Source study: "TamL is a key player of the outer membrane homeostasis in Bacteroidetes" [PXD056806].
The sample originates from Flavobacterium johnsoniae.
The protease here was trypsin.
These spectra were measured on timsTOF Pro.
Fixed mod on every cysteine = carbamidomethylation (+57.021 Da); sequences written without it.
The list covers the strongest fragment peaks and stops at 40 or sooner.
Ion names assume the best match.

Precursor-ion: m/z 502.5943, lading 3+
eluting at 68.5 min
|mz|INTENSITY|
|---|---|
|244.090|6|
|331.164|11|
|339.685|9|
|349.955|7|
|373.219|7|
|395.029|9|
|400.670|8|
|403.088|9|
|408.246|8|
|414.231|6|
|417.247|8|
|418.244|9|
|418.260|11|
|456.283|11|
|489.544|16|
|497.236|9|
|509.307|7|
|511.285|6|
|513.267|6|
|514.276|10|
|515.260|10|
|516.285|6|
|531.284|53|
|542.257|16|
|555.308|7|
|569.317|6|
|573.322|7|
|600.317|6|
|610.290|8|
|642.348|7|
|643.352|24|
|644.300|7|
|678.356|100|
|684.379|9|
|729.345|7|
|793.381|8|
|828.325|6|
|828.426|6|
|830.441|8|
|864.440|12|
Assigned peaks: 331.164 [y5-NH3++], 339.685 [y5++], 414.231 [b4], 417.247 [y3], 531.284 [y4], 642.348 [b6], 678.356 [y5], 828.426 [b7], 864.440 [y6]
What it could be:
* DIKGEVWFNELR (90%)
Modifications: none
Chemical formula: C69H104N18O20
Theoretical neutral mass: 1504.7674 Da
Mass error: -4.2 ppm
Matched intensity: 44%
Cleavages seen: 5 of 11
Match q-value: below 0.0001
Source protein: Protein involved in gliding motility SprA (SAMN05444388_101261, A0A1M5G5I4)
Species: Flavobacterium johnsoniae
Neutral mass: 1504.761 Da
Order taken from the database: D1-G4, E5-V6, E10-R12